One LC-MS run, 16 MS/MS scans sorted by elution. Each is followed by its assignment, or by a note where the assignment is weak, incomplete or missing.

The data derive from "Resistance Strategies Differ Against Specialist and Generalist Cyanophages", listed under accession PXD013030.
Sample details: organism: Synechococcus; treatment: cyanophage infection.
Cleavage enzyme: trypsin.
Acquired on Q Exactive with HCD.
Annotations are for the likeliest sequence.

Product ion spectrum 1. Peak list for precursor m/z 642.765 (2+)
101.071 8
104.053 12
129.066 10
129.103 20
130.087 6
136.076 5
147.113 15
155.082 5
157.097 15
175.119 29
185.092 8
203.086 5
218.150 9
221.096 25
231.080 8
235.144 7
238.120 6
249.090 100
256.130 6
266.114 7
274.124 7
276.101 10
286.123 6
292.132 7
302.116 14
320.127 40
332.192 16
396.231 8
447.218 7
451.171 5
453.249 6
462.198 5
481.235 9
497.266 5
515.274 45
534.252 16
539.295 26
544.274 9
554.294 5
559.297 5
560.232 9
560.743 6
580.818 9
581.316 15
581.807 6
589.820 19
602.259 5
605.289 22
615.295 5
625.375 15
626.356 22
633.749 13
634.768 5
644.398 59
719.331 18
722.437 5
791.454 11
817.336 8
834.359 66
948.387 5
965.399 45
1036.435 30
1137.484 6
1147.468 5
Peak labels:
b2	249.090
y8	834.359
y9	965.399
b3	320.127
y10	1036.435
a2	221.096
y6	605.289
y1-H2O	129.103
y7	719.331
y3	332.192
y5	534.252
y1	147.113
b3-H2O	302.116
M immonium	104.053
y2	218.150
b2-H2O	231.080
b2-CH4SO	185.092
y8-NH3	817.336
a3	292.132
y4	447.218
y11	1137.484
y1-NH3	130.087
b3-CH4SO	256.130
internal AM	203.086
b4	451.171
Candidates: {"M[Oxidation]TAMN[Deamidated]NASDNAK": "good, 90%", "M[Oxidation]TAMNN[Deamidated]ASDNAK": "speculative, 5%"}
The fragments leave the site open.

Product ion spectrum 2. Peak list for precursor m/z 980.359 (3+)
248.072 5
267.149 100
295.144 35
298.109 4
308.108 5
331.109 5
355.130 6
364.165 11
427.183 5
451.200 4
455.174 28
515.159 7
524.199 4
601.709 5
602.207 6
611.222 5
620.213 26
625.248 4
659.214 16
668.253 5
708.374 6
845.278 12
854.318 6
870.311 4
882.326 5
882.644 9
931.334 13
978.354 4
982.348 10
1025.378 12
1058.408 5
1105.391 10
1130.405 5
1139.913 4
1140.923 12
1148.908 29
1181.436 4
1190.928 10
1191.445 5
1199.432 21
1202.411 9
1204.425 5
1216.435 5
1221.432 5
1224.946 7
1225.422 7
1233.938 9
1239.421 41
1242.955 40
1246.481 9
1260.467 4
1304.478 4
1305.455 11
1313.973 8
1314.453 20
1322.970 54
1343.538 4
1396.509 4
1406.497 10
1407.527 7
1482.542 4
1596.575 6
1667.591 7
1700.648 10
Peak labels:
a2	267.149
y24++	1322.970
y11	1239.421
y23++	1242.955
b2	295.144
y21++	1148.908
b3	455.174
y11++	620.213
y22++	1199.432
y24-NH3++	1314.453
y17++	931.334
y19++	1025.378
y3	364.165
y20++	1105.391
b15	1700.648
y22-NH3++	1190.928
y23-H2O++	1233.938
y24-H2O++	1313.973
y15	1667.591
internal EPC[Trioxidation]H	515.159
y8	854.318
y14	1596.575
internal C[Carbamidomethyl]S	248.072
internal FC[Carbamidomethyl]	308.108
y6	668.253
y5	611.222
y11-H2O	1221.432
a3	427.183
y21-H2O++	1139.913
y25++	1396.509
b12	1343.538
b5-H2O	625.248
y4	524.199
Candidates: {"FFC[Carbamidomethyl]STSC[Carbamidomethyl]STGHANNEPC[Trioxidation]HGEGSC[Carbamidomethyl]GC[Carbamidomethyl]K": "good, 85%", "anything else": "speculative, 15%"}

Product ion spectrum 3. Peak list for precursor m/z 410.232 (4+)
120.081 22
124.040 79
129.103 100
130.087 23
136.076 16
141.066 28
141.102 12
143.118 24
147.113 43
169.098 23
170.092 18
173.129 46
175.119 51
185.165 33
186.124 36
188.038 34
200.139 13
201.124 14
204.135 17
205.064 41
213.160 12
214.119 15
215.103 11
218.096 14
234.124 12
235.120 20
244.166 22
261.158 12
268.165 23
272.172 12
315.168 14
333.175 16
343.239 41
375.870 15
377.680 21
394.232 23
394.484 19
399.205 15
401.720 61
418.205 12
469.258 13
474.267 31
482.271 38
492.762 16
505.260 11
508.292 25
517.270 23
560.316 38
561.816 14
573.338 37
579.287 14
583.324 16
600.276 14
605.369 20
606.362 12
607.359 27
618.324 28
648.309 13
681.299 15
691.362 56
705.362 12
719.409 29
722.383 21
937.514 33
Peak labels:
y1-H2O	129.103
y1	147.113
b2	205.064
y4	482.271
y9	937.514
b2-CH4SO	141.066
prec-CH4SO++++	394.232
y1-NH3	130.087
prec-CH4SO++++ 13C	394.484
y5	583.324
b4-H2O	399.205
y10++	561.816
y9++	469.258
Candidates: {"GM[Oxidation]VLVK[Carbamidomethyl]PGSITPHTK": "tentative, 40%", "anything else": "tentative, 60%"}

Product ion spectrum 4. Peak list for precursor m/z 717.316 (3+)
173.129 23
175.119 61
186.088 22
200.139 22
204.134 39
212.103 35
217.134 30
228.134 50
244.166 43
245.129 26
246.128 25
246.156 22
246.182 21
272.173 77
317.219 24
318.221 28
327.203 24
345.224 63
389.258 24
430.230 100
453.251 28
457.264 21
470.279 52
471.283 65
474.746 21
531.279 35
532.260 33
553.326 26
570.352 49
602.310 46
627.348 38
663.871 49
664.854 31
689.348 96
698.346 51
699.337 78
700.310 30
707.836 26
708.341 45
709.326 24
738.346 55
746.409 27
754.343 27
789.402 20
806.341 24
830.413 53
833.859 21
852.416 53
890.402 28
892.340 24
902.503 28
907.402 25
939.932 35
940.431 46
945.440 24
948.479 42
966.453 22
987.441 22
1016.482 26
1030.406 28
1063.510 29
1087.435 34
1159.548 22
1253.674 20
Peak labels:
y4	430.230
y7	689.348
b6	738.346
y8	852.416
y6	602.310
y2	204.134
y5	531.279
b9	1087.435
y10++	532.260
a2	217.134
y10	1063.510
b2	245.129
y9	966.453
Candidates: {"FPYTTQM[Dioxidation]EGPNYSATPEGK": "good, 85%", "anything else": "speculative, 15%"}

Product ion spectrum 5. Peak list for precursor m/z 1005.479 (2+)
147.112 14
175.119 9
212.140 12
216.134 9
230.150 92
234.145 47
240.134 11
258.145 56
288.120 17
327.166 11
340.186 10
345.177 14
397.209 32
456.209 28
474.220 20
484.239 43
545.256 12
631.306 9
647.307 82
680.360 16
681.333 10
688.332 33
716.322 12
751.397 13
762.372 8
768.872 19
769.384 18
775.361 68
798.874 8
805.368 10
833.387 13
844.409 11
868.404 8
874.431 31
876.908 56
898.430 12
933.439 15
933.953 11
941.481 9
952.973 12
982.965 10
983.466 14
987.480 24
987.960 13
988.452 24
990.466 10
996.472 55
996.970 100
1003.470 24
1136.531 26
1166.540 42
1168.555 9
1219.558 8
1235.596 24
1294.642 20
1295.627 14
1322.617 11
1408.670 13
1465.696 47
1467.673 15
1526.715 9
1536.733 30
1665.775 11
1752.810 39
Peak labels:
prec-NH3++	996.970
a2	230.150
y7	775.361
b2	258.145
y16++	876.908
prec-H2O++	996.472
y2	234.145
y13	1465.696
y4	484.239
y10	1166.540
y16	1752.810
y6	688.332
y3	397.209
y8	874.431
y14	1536.733
b4-H2O	456.209
b10	1136.531
b11	1235.596
y9	1003.470
b4	474.220
y11	1294.642
y14++	768.872
internal SEA	288.120
y17++	933.439
y1	147.112
b3	345.177
y12	1408.670
y15++	833.387
b7	716.322
b5	545.256
b12	1322.617
y15	1665.775
b8	844.409
b3-H2O	327.166
b2-H2O	240.134
b9-NH3	990.466
y5	631.306
b14	1526.715
y2-H2O	216.134
y16-NH3++	868.404
Candidates: {"[Carbamidomethyl]-SLSEAGNKYEVSGFSYSK": "fair, 70%", "anything else": "speculative, 30%"}

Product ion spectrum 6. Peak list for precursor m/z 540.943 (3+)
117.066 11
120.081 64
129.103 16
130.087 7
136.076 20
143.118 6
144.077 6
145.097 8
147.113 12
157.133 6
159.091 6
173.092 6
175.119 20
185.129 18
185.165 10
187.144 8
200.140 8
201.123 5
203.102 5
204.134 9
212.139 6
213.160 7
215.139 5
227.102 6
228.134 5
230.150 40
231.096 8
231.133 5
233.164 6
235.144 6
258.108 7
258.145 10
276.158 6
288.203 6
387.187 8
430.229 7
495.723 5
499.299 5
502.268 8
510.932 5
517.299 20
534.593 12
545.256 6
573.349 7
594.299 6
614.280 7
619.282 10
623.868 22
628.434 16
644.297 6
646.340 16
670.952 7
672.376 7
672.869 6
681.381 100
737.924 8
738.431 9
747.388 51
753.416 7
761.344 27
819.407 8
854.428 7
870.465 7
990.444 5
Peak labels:
F immonium	120.081
y6	747.388
b6	761.344
y4	517.299
y1-H2O	129.103
y5	646.340
y1	147.113
y2-H2O	258.145
y3-NH3	387.187
b5	614.280
y1-NH3	130.087
y2	276.158
Candidates: {"SNK[Carboxymethyl]PEFITEIQEK": "fair, 65%", "anything else": "speculative, 35%"}

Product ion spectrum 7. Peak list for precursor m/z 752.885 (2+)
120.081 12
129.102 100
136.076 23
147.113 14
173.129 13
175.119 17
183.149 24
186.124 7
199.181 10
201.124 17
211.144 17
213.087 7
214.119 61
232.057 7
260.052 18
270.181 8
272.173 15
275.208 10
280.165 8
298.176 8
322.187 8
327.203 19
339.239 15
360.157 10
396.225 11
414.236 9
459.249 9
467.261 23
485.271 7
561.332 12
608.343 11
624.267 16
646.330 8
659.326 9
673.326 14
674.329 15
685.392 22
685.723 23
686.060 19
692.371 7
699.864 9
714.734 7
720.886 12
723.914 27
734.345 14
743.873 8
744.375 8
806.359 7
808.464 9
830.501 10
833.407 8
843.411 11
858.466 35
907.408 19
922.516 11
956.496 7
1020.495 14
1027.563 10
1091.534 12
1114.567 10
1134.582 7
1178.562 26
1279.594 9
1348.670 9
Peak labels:
a1	129.102
b2	214.119
y10	1178.562
b5-H2O	467.261
b3	327.203
y7	907.408
y1	175.119
internal LS	201.124
y8	1020.495
internal LS-CO	173.129
y9	1091.534
F immonium	120.081
prec-CH4SO++	720.886
b4-H2O	396.225
y7-CH4SO	843.411
y10-CH4SO	1114.567
y3	459.249
b4	414.236
y5	659.326
y12	1348.670
prec-NH3++	744.375
y2	322.187
prec-H2O++	743.873
y11++	646.330
y8-CH4SO	956.496
a2	186.124
y6	806.359
b5	485.271
Candidates: {"[Carbamidomethyl]-VGLSALTM[Oxidation]AEHFR": "good, 90%"}

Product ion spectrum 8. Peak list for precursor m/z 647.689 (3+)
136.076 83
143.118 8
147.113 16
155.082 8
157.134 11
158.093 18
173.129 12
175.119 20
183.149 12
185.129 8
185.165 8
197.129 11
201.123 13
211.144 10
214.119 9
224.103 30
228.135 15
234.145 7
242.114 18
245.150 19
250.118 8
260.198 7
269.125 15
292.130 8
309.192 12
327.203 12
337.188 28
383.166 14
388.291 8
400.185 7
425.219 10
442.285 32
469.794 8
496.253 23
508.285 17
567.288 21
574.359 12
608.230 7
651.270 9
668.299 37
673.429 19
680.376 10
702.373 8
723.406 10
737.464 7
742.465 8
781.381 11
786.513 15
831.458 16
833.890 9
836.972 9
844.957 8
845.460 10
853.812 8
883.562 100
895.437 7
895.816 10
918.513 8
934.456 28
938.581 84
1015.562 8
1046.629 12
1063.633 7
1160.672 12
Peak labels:
y8	883.562
Y immonium	136.076
b7	668.299
y8++	442.285
b5	496.253
y6	673.429
y1	147.113
internal IN	228.135
y7	786.513
b2	269.125
b4	383.166
y9	1046.629
internal PL-CO	183.149
y10	1160.672
y5	574.359
b8	781.381
y13++	723.406
internal PL	211.144
y16++	836.972
b7-NH3	651.270
y3	388.291
internal GDIN	400.185
b9	895.437
Candidates: {"[Delta:H(2)C(2)]-NQGGLGDINYPLVADLKK": "good, 90%"}

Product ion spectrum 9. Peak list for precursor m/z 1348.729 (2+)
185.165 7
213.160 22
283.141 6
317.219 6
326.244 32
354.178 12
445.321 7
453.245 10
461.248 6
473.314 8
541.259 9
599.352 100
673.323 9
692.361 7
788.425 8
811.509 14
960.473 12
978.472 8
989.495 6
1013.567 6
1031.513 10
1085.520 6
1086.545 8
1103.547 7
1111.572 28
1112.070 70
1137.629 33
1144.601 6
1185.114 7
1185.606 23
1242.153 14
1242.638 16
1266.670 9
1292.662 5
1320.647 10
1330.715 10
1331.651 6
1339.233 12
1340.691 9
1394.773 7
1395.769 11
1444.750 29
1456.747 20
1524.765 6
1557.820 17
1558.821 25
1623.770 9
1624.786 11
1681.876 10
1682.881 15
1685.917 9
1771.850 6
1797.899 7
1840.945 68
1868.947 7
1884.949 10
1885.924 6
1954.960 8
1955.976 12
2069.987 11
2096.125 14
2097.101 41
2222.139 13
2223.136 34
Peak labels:
y6	599.352
y23++ 13C	1112.070
y23 13C	2223.136
y12	1137.629
b3	326.244
y23++	1111.572
b15 13C	1558.821
y24++ 13C	1185.606
b2	213.160
b15	1557.820
y17 13C	1682.881
y8	811.509
y23	2222.139
y20 13C	1955.976
internal PANA	354.178
y14 13C	1395.769
internal PANAV	453.245
y17	1681.876
y13	1266.670
internal PGLSAD	541.259
y20	1954.960
b4	473.314
a4	445.321
a2	185.165
y24++	1185.114
y14	1394.773
internal PAN	283.141
b10	1013.567
y3	317.219
Candidates: {"LVLFPGLSADSAEKEPGGDLVPANAVK via the M+2 peak": "good, 90%"}

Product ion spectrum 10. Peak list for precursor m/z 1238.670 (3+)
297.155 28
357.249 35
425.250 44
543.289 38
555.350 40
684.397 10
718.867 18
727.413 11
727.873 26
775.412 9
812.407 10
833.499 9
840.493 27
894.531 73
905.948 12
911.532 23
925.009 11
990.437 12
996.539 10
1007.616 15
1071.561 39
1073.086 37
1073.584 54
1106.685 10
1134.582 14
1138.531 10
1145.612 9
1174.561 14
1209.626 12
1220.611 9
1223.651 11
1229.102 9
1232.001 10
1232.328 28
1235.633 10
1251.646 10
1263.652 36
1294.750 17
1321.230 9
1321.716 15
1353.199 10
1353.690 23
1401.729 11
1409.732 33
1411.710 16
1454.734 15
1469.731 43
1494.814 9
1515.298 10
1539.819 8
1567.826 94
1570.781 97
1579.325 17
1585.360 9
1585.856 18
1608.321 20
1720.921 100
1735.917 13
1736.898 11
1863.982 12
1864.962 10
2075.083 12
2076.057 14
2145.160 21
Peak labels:
y16	1720.921
b15	1567.826
y8	894.531
y20++ 13C	1073.584
internal PAQK	425.250
y5	555.350
b10	1071.561
b5	543.289
y20++	1073.086
y3	357.249
b27++	1409.732
internal PAQ	297.155
prec-NH3+++	1232.328
b8	840.493
b14++	727.873
b13	1353.690
b9	911.532
y20	2145.160
y30++ 13C	1585.856
b14-H2O++	718.867
y12	1294.750
b30++	1579.325
b14	1454.734
y9	1007.616
b17	1735.917
b18	1863.982
b23++	1209.626
y17++	925.009
b7	727.413
prec-H2O+++	1232.001
y6	684.397
b26++	1353.199
b19++	996.539
y10	1106.685
b15-H2O++	775.412
y14	1494.814
y30++	1585.360
y25++	1321.230
Candidates: {"RTGLDALIAC[Carbamidomethyl]PANTLPAQKPEAEGMVIPIEPTPLK via the M+2 peak": "firm, 99%"}

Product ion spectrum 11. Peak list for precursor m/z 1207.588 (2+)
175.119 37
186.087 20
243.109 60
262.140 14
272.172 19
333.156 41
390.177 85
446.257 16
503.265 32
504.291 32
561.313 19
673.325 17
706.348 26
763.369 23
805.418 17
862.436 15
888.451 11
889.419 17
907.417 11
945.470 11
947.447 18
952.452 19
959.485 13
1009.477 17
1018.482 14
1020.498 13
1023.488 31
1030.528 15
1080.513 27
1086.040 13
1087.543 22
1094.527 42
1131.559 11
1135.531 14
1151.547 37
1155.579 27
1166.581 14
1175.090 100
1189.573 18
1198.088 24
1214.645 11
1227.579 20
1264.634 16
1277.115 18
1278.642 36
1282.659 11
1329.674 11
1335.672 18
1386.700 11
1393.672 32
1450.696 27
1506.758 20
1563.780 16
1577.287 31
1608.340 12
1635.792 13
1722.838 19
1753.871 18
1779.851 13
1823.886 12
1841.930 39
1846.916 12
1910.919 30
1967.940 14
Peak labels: none
Candidates: no reliable match

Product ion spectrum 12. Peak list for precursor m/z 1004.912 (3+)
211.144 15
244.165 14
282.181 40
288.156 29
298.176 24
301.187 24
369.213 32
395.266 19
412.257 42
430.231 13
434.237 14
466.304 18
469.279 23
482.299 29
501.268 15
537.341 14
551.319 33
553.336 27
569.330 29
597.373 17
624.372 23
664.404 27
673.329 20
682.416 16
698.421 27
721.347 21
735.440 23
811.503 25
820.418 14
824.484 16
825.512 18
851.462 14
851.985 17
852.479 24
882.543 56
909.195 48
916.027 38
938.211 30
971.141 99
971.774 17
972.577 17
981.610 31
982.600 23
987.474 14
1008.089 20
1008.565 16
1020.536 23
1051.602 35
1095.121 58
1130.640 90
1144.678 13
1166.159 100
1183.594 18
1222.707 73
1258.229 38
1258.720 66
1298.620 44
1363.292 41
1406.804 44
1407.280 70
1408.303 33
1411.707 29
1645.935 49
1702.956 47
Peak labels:
y22++	1166.159
y21++	1130.640
y23++	1222.707
y11	1258.720
y20++	1095.121
y8	882.543
y26+++	909.195
y15	1702.956
y27++	1406.804
y4	412.257
y26++	1363.292
internal PLA	282.181
y24++	1258.229
y16++	916.027
y19++	1051.602
b6-H2O	551.319
internal SPLA	369.213
y9	981.610
y27+++	938.211
b3	288.156
y9-H2O++	482.299
b6	569.330
b7-H2O	664.404
y6	698.421
y7	811.503
y15++ 13C	852.479
y3-NH3	298.176
b8-H2O	735.440
y18++	1008.089
internal PLAL	395.266
internal PLALA	466.304
y5	597.373
y17++	972.577
y15++	851.985
b9	824.484
b7	682.416
internal PL	211.144
y2	244.165
internal PLALAA	537.341
y10	1144.678
Candidates: {"TVSPLALAASSAIKPVTFNYVALTK[Carbamidomethyl]PAPK": "fair, 70%", "anything else": "speculative, 30%"}

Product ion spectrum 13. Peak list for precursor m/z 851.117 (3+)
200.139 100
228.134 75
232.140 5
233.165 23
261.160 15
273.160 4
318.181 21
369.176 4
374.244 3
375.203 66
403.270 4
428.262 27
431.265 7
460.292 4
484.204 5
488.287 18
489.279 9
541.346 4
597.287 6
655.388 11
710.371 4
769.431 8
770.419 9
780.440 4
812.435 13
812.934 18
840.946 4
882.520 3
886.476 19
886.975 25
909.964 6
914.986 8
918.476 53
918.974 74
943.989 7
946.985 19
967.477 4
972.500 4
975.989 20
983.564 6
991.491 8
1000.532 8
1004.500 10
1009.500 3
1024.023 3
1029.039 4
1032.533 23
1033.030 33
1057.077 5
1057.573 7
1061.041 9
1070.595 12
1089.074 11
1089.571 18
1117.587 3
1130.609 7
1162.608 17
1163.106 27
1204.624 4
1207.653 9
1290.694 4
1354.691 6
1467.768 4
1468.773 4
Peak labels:
a2	200.139
b2	228.134
y17++ 13C	918.974
b3	375.203
y17++	918.476
y19++ 13C	1033.030
y4	428.262
y21++ 13C	1163.106
y17-CH4SO++ 13C	886.975
y19++	1032.533
internal LF-CO	233.165
y18++	975.989
y17-CH4SO++	886.476
b4	488.287
y20++ 13C	1089.571
y15++ 13C	812.934
y21++	1162.608
internal LF	261.160
y15++	812.435
y10	1070.595
y20++	1089.074
y6	655.388
y11	1207.653
y7	769.431
y19-CH4SO++	1000.532
y20-CH4SO++ 13C	1057.573
y18-CH4SO++	943.989
y21-CH4SO++	1130.609
y17-NH3++	909.964
y12	1354.691
y9	983.564
y2	232.140
y20-CH4SO++	1057.077
y12-CH4SO	1290.694
y15-CH4SO++	780.440
internal PDGV	369.176
y13 13C	1468.773
y13	1467.768
a4	460.292
y5	541.346
y8	882.520
internal LFI	374.244
y19-NH3++	1024.023
Candidates: {"[Carbamidomethyl]-GLFIIDPDGVIM[Oxidation]HSTINNLPVGR": "fair, 70%", "anything else": "speculative, 30%"}

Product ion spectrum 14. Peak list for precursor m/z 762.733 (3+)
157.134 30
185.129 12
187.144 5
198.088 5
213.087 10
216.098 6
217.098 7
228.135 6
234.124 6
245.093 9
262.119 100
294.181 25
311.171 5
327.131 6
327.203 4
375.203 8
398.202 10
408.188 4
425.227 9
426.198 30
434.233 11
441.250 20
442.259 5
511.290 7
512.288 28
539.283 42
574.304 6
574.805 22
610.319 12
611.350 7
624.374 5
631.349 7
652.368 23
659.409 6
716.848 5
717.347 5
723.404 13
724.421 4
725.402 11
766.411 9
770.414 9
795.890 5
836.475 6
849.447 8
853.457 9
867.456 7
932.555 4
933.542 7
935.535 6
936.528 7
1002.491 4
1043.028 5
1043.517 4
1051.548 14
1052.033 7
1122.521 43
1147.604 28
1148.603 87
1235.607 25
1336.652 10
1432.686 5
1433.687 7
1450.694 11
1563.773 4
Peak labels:
y10	1122.521
internal PDGGVI	539.283
internal NTLN[Ammonia-loss]	426.198
a2	157.134
y4	512.288
y2	294.181
y11	1235.607
y3	441.250
b8	723.404
b2	185.129
b7	610.319
y13	1450.694
y6	725.402
y12	1336.652
y7	853.457
y5	611.350
y13-H2O 13C	1433.687
internal PDGG	327.131
y13-H2O++ 13C	717.347
y13-H2O	1432.686
y13-H2O++	716.848
y20-NH3++	1043.028
internal GGVI	327.203
y14	1563.773
Candidates: {"ALPDGGVIINTLN[Ammonia-loss]GDQNVAFFK": "fair, 70%", "anything else": "speculative, 30%"}

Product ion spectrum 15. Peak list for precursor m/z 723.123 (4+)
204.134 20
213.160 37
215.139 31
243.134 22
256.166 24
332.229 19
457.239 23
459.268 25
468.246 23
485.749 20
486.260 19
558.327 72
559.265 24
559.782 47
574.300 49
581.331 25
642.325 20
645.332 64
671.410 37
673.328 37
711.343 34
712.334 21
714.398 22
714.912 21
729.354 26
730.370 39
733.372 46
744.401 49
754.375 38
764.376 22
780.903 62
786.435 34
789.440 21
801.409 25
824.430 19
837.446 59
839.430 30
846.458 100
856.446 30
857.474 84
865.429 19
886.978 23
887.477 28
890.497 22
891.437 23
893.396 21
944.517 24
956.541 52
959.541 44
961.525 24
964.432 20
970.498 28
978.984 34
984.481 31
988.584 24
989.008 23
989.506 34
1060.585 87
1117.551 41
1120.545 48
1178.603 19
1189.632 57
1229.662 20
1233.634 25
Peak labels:
y7	857.474
y4	558.327
y13++	780.903
y14++	837.446
y8	956.541
y5	671.410
y6	786.435
y17++ 13C	989.506
b8-H2O	711.343
b11	970.498
y15++ 13C	887.477
b8	729.354
y17++	989.008
y15++	886.978
b8-NH3	712.334
b7	642.325
y10	1229.662
b9-H2O	824.430
y2	332.229
Candidates: {"SGLQNAASIAGM[Oxidation]VLTTEC[Carbamidomethyl]IVADLPEK[Carbamidomethyl]K": "tentative, 60%", "SGLQNAASIAGM[Oxidation]VLTTEC[Carbamidomethyl]IVADLPEKK[Carbamidomethyl]": "speculative, 15%", "anything else": "speculative, 25%"}
The fragments leave the site open.

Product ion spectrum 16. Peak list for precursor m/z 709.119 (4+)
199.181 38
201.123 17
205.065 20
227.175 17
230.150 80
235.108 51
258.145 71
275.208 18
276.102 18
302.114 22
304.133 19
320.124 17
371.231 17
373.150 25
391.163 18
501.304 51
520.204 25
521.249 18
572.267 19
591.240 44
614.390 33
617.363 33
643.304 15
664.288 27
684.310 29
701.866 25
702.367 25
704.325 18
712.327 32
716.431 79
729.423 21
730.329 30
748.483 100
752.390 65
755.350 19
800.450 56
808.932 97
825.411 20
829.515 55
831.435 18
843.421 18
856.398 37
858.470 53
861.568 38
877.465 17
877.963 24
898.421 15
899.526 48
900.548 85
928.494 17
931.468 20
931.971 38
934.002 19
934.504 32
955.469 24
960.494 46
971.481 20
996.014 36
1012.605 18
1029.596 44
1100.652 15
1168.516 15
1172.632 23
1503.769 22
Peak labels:
y14++	808.932
a3	230.150
b3	258.145
y13++	752.390
y7	800.450
y15++	858.470
y4	501.304
y8	899.526
y17++	960.494
y18++	996.014
y5	614.390
b8-H2O	712.327
y12++ 13C	702.367
y12++	701.866
y10	1172.632
y13	1503.769
internal GM[Oxidation]	205.065
b9-H2O	825.411
b11	971.481
internal GM[Oxidation]V	304.133
b6	572.267
internal AGM[Oxidation]	276.102
y9	1012.605
y2	275.208
b9	843.421
y17-CH4SO++	928.494
internal SI	201.123
b7	643.304
Candidates: {"SGLQN[Deamidated]AASIAGM[Oxidation]VLTTEC[Carbamidomethyl]IVADLPEKK": "fair, 75%", "SGLQ[Deamidated]NAASIAGM[Oxidation]VLTTEC[Carbamidomethyl]IVADLPEKK": "speculative, 15%"}
The fragments leave the site open.